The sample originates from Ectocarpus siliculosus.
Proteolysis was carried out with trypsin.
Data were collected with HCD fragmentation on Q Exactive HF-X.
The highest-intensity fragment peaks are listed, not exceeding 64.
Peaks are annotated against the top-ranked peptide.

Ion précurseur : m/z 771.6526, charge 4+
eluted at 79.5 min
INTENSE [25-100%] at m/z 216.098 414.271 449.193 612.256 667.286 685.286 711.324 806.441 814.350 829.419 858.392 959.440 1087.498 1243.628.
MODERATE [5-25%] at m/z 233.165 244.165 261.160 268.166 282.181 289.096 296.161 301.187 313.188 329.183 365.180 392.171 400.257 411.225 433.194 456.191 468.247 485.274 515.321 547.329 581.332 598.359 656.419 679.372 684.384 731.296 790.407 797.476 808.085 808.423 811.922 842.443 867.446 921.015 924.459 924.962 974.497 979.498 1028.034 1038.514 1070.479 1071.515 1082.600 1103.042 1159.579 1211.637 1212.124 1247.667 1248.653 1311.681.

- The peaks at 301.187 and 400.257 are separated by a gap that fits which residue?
  The distance between the peaks is 99.070, which fits the residue mass of valine (V), 99.068.

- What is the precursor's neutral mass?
  (m/z − 1.00728) × 4 = 3082.581 Da.

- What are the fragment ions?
  * 244.17 = y2
* 282.18 = int(IPA)
* 301.19 = y3
* 329.18 = int(TNI)
* 400.26 = y4
* 411.23 = int(PAIE)
* 468.25 = b5-NH3
* 485.27 = b5
* 547.33 = y5
* 581.33 = b6-NH3
* 598.36 = b6
* 684.38 = y6
* 797.48 = y7
* 829.42 = y22+++
* 867.45 = y15++
* 924.46 = y16++
* 924.96 = y16++ M+1
* 1038.51 = y18++
* 1082.60 = y10
* 1103.04 = y19++
* 1159.58 = y20++
* 1243.63 = y22++
* 1311.68 = y12

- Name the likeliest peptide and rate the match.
  * IGVTNIPAIEEVNM(+15.99)FKNDGEVIHFVGPK | 99%

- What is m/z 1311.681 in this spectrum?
  That peak, m/z 1311.681, is y12: the last 12 residues (NDGEVIHFVGPK), charge 1+.

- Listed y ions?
  y2, y3, y4, y5, y6, y7, y10, y12, y15, y16, y18, y19, y20 and y22.

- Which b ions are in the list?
  b5 and b6.

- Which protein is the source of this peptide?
  Nascent polypeptide-associated complex subunit beta (Esi_0063_0123, D7G5C4), residues 48 to 75.